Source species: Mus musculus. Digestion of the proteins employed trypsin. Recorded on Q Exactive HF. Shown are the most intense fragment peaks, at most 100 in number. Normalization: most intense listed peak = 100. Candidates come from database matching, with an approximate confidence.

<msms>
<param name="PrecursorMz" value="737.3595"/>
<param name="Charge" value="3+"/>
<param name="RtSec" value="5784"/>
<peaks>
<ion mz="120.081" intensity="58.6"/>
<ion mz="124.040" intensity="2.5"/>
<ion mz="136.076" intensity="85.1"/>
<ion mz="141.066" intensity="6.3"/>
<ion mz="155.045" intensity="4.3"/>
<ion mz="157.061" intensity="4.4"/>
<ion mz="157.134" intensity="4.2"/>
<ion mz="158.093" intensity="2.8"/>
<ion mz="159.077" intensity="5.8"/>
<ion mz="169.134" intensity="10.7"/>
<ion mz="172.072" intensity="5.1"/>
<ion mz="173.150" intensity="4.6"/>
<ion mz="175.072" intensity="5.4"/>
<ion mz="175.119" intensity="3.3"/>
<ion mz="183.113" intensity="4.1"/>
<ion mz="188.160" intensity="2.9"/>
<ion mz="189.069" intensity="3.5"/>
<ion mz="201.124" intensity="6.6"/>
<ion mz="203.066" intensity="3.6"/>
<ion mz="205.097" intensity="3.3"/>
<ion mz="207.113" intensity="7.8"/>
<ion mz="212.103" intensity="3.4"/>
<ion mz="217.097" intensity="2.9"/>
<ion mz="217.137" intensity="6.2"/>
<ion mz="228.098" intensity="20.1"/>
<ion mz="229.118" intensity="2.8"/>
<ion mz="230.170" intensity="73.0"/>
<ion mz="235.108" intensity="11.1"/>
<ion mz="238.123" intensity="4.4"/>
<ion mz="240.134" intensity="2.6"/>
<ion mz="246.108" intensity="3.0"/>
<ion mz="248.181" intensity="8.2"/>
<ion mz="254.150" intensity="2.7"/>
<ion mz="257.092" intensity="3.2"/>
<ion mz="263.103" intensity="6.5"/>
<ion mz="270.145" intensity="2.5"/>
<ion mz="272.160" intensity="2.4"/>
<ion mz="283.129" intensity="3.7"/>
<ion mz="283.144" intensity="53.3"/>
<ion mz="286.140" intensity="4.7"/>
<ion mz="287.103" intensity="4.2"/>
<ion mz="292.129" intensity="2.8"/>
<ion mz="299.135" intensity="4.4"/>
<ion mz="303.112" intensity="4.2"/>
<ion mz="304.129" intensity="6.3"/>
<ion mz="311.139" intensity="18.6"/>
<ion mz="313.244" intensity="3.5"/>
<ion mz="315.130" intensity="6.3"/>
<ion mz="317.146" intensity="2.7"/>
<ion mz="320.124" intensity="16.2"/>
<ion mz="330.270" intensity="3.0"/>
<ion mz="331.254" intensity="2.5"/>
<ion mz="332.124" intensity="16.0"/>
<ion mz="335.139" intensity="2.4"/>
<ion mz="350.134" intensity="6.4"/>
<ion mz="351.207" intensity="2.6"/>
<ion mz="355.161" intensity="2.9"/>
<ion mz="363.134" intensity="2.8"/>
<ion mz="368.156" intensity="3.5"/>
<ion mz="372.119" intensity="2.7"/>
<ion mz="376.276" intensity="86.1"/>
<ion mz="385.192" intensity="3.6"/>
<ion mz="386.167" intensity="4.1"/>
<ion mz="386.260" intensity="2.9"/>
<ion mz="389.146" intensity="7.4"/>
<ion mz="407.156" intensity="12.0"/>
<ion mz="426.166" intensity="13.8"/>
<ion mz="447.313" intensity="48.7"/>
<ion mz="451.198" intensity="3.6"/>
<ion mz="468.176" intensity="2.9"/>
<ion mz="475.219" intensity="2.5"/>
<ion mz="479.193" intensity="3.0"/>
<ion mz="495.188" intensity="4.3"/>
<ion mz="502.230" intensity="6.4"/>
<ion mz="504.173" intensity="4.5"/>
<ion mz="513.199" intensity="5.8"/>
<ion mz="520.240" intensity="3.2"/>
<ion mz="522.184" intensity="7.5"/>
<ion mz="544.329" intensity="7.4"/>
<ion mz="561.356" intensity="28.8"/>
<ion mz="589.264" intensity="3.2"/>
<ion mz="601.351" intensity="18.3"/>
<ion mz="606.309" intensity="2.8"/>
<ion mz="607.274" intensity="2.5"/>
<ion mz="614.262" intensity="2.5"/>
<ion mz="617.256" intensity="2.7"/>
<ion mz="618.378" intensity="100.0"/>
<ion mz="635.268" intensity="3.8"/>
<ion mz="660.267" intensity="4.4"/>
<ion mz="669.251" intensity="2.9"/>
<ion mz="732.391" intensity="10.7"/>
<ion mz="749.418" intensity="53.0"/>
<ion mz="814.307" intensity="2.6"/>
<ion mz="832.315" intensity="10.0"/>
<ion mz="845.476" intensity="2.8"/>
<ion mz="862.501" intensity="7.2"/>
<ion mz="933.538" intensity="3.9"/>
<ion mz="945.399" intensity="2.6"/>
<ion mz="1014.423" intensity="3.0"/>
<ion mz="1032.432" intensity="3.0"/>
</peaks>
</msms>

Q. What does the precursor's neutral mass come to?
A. In daltons, 2209.057, from (m/z − 1.00728) × 3.

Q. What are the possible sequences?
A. YFDSFGDLSSASAIMGNAK[TMT6plex] (0.99)

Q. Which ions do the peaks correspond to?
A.
120.08 imm. F
136.08 imm. Y
141.07 internal-SA-H2O
157.06 internal-SS-H2O
159.08 internal-SA
172.07 internal-GN
175.07 internal-SS
183.11 internal-LS-H2O
189.07 internal-MG
201.12 internal-LS
203.07 internal-DS
205.10 internal-FG
207.11 internal-SF-CO
217.10 internal-SF-H2O
228.10 internal-SSA-H2O
229.12 internal-DL
230.17 tag ion
235.11 internal-SF
246.11 internal-SSA
254.15 internal-SAI-H2O
263.10 internal-FD
272.16 internal-SAI
283.14 a2
286.14 internal-GDL
292.13 internal-SFG
303.11 internal-MGN
311.14 b2
317.15 internal-SASA
320.12 internal-FGD
332.12 internal-FDS-H2O
350.13 internal-FDS
376.28 y1
407.16 internal-DSFG
426.17 b3
447.31 y2
495.19 b4-H2O
513.20 b4
544.33 y3-NH3
561.36 y3
601.35 y4-NH3
618.38 y4
660.27 b5
732.39 y5-NH3
749.42 y5
814.31 b7-H2O
832.32 b7
845.48 y6-NH3
862.50 y6
933.54 y7
945.40 b8
1014.42 b9-H2O
1032.43 b9

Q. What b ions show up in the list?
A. b2, b3, b4, b5, b7, b8 and b9.

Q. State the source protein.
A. Hemoglobin subunit beta-1 (Hbb-b1, P02088), residues 42 to 60; it is shared, with other genes numbering 3.

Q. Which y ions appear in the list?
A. y1, y2, y3, y4, y5, y6 and y7.